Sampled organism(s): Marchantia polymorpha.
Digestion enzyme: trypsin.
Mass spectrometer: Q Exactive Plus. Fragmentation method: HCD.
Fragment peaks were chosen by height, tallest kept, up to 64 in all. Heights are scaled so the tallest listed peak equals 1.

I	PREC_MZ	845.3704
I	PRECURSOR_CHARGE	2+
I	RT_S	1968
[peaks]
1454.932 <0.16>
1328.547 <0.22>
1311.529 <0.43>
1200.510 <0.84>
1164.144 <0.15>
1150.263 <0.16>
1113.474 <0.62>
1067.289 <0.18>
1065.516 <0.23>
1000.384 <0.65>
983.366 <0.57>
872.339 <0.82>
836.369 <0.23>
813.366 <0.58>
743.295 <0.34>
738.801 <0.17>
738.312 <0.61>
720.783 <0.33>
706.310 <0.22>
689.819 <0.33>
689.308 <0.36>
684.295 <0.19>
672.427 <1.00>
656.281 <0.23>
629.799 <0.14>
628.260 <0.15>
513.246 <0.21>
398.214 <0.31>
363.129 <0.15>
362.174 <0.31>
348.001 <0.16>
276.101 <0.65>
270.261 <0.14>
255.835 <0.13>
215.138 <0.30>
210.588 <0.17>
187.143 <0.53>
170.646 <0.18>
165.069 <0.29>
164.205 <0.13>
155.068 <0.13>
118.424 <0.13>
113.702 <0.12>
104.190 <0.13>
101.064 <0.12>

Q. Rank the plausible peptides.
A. TLM[Oxidation]QSLQEDDDGGHK (prob. 99%)

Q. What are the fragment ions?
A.
398.214 → y(4)
513.246 → y(5)
628.260 → y(6)
743.295 → y(7)
872.339 → y(8)
1000.384 → y(9)
1113.474 → y(10)
1200.510 → y(11)
1328.547 → y(12)
738.312 → y(13)^2+
215.138 → b(2)
362.174 → b(3)
983.366 → y(9)-NH3
1311.529 → y(12)-NH3
656.281 → y(12)-NH3^2+
706.310 → y(13)-CH4SO^2+
187.143 → a(2)
836.369 → p-H2O^2+
276.101 → internal-M[Oxidation]Q

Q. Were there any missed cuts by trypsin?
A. No.

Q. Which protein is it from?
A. N-acetyltransferase domain-containing protein (AXG93_2079s1170, A0A176VS21), residues 119 to 133 (other genes whose proteins hold it: 1).

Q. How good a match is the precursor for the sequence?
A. Calc. m/z 845.3729, error -2.9 ppm.

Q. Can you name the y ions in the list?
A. y4, y5, y6, y7, y8, y9, y10, y11, y12 and y13.